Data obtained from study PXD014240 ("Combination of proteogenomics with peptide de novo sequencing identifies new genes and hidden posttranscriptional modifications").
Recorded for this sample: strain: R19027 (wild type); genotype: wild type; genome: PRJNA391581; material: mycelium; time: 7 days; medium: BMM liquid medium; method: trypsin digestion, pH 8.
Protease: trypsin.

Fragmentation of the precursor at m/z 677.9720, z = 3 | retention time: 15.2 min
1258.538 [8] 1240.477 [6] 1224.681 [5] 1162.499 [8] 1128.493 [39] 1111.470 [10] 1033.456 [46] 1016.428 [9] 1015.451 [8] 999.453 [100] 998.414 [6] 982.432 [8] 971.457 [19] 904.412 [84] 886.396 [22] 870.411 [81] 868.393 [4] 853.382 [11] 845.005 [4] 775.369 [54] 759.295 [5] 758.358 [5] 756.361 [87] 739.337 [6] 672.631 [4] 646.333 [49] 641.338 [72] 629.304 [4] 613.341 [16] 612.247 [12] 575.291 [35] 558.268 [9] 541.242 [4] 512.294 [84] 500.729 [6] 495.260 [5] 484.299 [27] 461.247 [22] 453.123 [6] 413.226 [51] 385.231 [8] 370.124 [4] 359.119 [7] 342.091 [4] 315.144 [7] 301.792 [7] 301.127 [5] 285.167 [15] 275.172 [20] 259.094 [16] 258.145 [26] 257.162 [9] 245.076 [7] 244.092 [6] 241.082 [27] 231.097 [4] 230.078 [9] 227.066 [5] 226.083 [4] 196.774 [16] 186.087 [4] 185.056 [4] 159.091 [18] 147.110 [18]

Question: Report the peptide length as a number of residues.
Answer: It has 16 residues.

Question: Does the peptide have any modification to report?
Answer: No, nothing to report.

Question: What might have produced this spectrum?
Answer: RQQVEDNEEEEANWQK 0.99

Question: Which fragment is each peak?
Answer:
- 999.453: b8
- 756.361: b6
- 904.412: y7
- 512.294: b4
- 870.411: b7
- 641.338: b5
- 775.369: y6
- 413.226: b3
- 646.333: y5
- 1033.456: y8
- 1128.493: b9
- 575.291: y4
- 241.082: int. EE-H2O
- 484.299: a4
- 258.145: y2-NH3
- 886.396: y7-H2O
- 461.247: y3
- 275.172: y2
- 971.457: a8
- 147.110: y1
- 159.091: Imm-W
- 613.341: a5
- 259.094: int. EE
- 285.167: b2
- 853.382: b7-NH3
- 1111.470: b9-NH3
- 1016.428: y8-NH3
- 558.268: y4-NH3
- 230.078: int. DN
- 257.162: y2-H2O
- 1258.538: y10-H2O
- 1015.451: y8-H2O
- 385.231: a3
- 982.432: b8-NH3
- 1162.499: y9
- 359.119: int. EDN
- 245.076: int. ED
- 315.144: int. WQ
- 244.092: int. NE
- 739.337: b6-NH3
- 495.260: b4-NH3
- 227.066: int. ED-H2O
- 629.304: y5-NH3
- 186.087: int. AN
- 231.097: int. EE-CO
- 226.083: int. NE-H2O